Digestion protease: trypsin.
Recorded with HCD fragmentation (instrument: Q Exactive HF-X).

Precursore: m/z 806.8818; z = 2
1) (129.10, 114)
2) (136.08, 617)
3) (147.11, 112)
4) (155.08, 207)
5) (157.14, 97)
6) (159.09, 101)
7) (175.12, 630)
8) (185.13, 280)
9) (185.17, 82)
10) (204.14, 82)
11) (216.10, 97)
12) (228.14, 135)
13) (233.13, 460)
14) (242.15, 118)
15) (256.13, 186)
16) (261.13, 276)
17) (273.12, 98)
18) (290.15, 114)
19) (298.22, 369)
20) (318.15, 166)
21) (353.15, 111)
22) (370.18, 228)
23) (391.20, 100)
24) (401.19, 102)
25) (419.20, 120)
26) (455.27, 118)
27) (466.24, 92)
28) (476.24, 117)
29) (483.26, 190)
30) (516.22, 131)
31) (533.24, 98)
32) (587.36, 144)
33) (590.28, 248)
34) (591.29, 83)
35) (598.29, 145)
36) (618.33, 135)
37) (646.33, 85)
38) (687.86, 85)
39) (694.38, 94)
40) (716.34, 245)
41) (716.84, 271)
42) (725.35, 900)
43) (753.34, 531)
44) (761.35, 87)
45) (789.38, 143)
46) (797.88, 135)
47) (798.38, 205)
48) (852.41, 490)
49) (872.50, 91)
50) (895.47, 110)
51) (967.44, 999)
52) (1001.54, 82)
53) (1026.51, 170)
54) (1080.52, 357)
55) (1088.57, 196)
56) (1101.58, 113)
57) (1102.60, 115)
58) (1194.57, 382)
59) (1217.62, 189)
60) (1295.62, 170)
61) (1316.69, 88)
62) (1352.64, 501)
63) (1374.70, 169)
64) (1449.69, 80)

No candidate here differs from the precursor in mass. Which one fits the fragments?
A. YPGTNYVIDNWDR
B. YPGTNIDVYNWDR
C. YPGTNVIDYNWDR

Pick B, YPGTNIDVYNWDR. b and y ions matched: 13 for A, 18 for B and 14 for C.

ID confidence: secure
Peaks accounted for:
136.08: Y immonium
155.08: int. PG
159.09: W immonium
175.12: y1
216.10: int. TN
228.14: int. NI
233.13: a2
256.13: int. PGT
261.13: b2
273.12: y2-NH3
290.15: y2
318.15: b3
370.18: int. PGTN
391.20: a4
401.19: b4-H2O
419.20: b4
483.26: int. PGTNI
516.22: b5-NH3
533.24: b5
590.28: y4
598.29: int. PGTNID
618.33: a6
646.33: b6
716.34: y12-H2O++
716.84: y12-NH3++
725.35: y12++
753.34: y5
761.35: b7
797.88: parent-H2O++
798.38: parent-H2O++ 13C
852.41: y6
967.44: y7
1080.52: y8
1194.57: y9
1295.62: y10
1352.64: y11
1449.69: y12
Probably co-isolated: ALLVESEDAVAQQIK, charge 2, m/z 807.45; its peaks: y1 147.11, b2 185.13, b3 298.22, y5 587.36, y8 872.50, y9 1001.54, y10 1088.57, y11 1217.62, y12 1316.69